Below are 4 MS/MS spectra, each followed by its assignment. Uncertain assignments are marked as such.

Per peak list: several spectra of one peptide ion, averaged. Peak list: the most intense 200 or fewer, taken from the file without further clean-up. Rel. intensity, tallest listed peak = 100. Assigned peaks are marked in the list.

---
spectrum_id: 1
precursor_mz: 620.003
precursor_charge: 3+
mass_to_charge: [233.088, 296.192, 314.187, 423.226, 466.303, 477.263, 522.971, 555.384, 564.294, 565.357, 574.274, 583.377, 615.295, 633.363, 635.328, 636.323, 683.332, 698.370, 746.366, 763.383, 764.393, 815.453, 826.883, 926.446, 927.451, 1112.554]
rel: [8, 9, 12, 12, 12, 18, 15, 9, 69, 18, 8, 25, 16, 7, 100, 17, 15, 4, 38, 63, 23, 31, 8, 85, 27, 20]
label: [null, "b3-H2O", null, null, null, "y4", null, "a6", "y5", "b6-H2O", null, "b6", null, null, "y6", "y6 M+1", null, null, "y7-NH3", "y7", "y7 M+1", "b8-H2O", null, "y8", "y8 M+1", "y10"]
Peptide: LTVVGIYSVYQASTTQK (90%)
Matched intensity: 82%
Order not shown by the fragments: L1-I6, S8-V9, T14-K17

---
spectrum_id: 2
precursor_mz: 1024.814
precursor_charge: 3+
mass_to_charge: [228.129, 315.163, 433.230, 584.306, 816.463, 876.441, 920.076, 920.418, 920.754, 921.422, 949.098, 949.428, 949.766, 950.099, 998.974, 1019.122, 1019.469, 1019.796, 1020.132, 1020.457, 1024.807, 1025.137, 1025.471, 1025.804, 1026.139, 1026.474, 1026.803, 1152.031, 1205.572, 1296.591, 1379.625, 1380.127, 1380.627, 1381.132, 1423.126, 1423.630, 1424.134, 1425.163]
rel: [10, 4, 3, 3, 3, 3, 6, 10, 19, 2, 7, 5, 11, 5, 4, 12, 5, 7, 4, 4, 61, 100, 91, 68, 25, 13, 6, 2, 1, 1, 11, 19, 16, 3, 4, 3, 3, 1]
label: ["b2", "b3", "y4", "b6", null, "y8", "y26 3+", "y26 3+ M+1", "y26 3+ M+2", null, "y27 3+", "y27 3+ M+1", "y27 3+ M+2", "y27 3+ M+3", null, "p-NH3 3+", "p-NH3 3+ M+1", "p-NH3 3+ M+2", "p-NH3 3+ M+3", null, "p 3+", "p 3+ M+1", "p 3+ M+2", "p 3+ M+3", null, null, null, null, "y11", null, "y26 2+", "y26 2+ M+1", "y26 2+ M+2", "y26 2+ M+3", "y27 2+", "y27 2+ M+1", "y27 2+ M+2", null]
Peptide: NLSPATTSDGQITHQNAMQNSQSDITQGK (60%)

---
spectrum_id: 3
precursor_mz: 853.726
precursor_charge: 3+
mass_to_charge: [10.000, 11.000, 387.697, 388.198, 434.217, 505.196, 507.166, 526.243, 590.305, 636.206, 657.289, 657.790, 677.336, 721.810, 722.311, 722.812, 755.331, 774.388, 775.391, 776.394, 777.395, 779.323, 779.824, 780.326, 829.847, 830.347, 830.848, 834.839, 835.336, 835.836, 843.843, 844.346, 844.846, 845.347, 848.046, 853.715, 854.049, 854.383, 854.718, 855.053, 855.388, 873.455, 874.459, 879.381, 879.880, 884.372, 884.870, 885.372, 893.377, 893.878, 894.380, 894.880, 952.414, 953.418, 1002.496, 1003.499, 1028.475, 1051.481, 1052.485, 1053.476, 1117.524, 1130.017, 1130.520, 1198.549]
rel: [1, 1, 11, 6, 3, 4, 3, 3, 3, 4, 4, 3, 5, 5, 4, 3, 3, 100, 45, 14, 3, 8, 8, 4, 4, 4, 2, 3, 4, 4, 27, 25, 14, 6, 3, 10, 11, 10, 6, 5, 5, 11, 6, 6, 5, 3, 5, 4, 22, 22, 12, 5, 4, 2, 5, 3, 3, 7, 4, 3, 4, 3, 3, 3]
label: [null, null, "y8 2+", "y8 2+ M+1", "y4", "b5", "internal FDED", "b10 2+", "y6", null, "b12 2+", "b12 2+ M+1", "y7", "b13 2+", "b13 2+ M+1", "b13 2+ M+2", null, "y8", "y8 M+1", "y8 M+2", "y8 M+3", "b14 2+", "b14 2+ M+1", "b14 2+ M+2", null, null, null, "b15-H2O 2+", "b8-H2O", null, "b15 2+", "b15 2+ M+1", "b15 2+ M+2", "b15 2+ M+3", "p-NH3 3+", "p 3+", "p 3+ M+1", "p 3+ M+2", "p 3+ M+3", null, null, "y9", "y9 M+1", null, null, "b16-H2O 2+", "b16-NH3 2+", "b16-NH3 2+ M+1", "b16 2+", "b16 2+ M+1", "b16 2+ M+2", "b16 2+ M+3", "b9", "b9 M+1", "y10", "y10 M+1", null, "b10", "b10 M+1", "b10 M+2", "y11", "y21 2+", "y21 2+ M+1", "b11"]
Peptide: N[+0.9840]NAGFPHNVVFDEDEVPSGVDATK (60%) / NN[+0.9840]AGFPHNVVFDEDEVPSGVDATK (30%)
These differ only in where the modification sits.

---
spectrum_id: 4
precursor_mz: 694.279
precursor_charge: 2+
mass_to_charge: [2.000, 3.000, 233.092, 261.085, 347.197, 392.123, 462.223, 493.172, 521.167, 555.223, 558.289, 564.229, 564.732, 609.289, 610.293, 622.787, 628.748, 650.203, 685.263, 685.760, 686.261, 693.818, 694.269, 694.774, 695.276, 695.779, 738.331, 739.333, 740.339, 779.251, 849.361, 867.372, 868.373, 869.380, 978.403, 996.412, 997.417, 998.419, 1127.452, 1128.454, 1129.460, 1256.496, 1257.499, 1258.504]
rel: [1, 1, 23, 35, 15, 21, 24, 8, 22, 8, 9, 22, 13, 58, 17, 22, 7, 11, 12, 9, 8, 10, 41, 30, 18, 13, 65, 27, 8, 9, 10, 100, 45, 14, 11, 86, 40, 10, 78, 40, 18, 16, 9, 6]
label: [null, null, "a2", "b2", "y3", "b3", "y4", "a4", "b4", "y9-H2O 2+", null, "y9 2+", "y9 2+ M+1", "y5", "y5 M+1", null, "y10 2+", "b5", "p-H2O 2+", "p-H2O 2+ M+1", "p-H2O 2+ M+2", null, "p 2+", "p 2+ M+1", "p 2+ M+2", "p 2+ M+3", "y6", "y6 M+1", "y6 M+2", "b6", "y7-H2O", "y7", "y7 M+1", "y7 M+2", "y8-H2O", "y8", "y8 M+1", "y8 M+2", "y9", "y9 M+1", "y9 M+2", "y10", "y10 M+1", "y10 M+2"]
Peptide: MEMEEEFDATR (99%)
Matched intensity: 96%
Order not shown by the fragments: A9-R11

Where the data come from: Sample organism: Zea mays. The data were collected using CID fragmentation.